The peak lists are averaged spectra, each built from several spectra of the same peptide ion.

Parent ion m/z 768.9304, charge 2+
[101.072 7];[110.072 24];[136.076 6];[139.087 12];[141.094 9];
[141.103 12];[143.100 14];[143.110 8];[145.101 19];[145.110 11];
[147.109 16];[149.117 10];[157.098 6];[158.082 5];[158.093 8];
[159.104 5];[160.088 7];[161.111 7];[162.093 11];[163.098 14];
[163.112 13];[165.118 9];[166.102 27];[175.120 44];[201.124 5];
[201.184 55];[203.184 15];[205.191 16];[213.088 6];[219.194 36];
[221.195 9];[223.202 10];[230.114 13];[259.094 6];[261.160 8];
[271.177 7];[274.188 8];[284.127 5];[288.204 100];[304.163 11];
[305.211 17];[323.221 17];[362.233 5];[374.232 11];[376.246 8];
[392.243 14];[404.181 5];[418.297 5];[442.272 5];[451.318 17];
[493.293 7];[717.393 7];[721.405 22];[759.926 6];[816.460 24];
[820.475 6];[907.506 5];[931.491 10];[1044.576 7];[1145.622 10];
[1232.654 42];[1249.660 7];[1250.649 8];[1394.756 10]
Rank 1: (itraq8)-STLDVSLNDLR (near certain)
Formula: C58[13C]7H113N18[15N]O23
Monoisotopic mass: 1535.8462 Da
Order not shown by the fragments: L7-D9
Interpreted peaks: {"158.093": "y1-NH3", "175.120": "y1", "271.177": "y2-NH3", "288.204": "y2", "305.211": "intact tag", "392.243": "b1", "493.293": "b2", "717.393": "y6", "721.405": "b4", "759.926": "precursor-H2O²⁺", "816.460": "y7", "820.475": "b5", "907.506": "b6", "931.491": "y8", "1044.576": "y9", "1145.622": "y10", "1249.660": "b9", "1250.649": "b9+i"}

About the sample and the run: Biological source: Escherichia coli. Fragmentation | HCD.